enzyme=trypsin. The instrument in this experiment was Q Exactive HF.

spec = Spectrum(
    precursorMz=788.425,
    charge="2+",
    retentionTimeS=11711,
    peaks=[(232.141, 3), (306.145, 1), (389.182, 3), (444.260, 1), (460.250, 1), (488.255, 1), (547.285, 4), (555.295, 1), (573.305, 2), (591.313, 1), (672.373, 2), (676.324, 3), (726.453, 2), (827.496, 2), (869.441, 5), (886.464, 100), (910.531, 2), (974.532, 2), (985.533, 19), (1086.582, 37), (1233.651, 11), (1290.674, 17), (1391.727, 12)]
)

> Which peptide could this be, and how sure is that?
ALTGFTVPIESLDGR [very high, 99%]

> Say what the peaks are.
- 232.141: y(2)+
- 306.145: int. TGF
- 460.250: y(4)+
- 547.285: y(5)+
- 573.305: b(6)-H2O+
- 591.313: b(6)+
- 672.373: b(7)-H2O+
- 676.324: y(6)+
- 869.441: y(8)-NH3+
- 886.464: y(8)+
- 985.533: y(9)+
- 1086.582: y(10)+
- 1233.651: y(11)+
- 1290.674: y(12)+
- 1391.727: y(13)+

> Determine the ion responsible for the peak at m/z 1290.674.
The ion observed at m/z 1290.674 is y(12)+. It represents the last 12 residues (GFTVPIESLDGR), charge 1+.

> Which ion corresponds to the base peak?
That peak, m/z 886.464, is y(8)+: the last 8 residues (PIESLDGR), charge 1+.

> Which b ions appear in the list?
b6.

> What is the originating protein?
Heat shock protein 40, putative (BN1205_081030, A0A0F7V6Q6, Toxoplasma gondii), residues 260 to 274; it is shared, with other genes numbering 1.